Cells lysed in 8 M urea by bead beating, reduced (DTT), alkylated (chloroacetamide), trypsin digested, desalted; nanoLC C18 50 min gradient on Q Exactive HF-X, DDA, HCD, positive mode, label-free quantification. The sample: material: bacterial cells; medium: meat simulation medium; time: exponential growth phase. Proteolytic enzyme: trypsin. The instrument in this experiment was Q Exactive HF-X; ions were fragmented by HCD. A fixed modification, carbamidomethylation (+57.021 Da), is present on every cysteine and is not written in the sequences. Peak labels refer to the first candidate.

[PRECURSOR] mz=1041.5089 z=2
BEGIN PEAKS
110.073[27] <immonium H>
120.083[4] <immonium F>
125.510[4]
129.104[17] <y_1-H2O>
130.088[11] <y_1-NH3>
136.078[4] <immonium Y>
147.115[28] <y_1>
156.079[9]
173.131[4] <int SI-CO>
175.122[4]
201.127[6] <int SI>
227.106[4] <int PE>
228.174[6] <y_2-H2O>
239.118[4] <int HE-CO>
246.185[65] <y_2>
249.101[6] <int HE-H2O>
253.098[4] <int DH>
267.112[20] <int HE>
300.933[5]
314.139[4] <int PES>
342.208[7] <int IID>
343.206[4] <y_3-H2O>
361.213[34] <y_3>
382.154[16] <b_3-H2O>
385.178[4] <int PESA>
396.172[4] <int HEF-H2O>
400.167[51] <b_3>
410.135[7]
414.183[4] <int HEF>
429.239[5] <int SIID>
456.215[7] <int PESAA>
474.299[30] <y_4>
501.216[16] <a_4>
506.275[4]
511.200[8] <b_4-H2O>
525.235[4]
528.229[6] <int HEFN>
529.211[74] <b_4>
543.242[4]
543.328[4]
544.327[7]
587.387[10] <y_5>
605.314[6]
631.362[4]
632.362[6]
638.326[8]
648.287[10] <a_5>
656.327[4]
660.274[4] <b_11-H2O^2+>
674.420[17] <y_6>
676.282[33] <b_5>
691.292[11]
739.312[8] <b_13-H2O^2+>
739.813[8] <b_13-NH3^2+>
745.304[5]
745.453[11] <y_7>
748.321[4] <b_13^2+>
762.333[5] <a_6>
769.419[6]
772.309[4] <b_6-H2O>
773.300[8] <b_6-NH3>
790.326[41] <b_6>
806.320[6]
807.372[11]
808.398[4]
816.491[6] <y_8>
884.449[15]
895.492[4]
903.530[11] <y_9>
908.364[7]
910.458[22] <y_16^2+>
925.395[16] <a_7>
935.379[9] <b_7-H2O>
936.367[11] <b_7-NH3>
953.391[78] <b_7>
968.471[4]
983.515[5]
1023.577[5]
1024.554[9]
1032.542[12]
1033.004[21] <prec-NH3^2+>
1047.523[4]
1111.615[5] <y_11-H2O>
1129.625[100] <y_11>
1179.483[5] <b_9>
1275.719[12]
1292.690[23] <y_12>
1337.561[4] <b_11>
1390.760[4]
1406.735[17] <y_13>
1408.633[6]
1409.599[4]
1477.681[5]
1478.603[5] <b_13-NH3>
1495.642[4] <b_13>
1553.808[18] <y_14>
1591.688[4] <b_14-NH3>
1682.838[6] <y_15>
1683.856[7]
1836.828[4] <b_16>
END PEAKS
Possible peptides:
  FDHEFNYPESAASIIDVK	0.99
Chemical formula: C95H136N22O31; Theoretical neutral mass: 2080.9742 Da; Share of listed intensity explained: 82%; Bond coverage: 15 of 17; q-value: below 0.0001; Residues the ladder does not order: F1-D2, P8-E9